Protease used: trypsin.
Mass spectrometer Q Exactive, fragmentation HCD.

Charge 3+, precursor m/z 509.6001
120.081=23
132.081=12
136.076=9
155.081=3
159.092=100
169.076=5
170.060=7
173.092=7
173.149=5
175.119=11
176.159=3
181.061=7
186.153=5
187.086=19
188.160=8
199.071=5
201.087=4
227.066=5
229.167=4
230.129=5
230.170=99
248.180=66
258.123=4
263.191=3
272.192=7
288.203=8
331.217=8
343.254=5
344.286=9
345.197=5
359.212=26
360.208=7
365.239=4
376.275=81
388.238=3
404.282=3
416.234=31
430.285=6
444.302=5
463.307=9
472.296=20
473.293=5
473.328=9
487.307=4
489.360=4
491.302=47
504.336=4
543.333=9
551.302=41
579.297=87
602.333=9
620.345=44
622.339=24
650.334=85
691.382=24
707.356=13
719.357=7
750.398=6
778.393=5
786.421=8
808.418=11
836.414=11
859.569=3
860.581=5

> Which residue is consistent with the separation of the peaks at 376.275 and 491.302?
Spacing 115.027 -> aspartate (D), residue mass 115.027.

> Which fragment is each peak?
376.275 -> y1, 491.302 -> y2, 620.345 -> y3, 691.382 -> y4, 359.212 -> b1, 416.234 -> b2, 579.297 -> b3, 650.334 -> b4, 836.414 -> b5, 473.293 -> y2-H2O, 602.333 -> y3-H2O, 331.217 -> a1, 388.238 -> a2, 551.302 -> a3, 622.339 -> a4, 808.418 -> a5, 173.092 -> internal AE-CO, 201.087 -> internal AE, 230.129 -> internal AW-CO, 258.123 -> internal AW, 136.076 -> imm(Y), 159.092 -> imm(W), 230.170 -> tag ion

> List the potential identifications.
[TMT6plex]-EGYAWAEDK[TMT6plex]
P(correct): 99%

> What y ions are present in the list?
y1, y2, y3 and y4.

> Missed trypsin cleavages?
None.

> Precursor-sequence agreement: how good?
The deviation from the calculated m/z of 509.6012 is -2.2 ppm.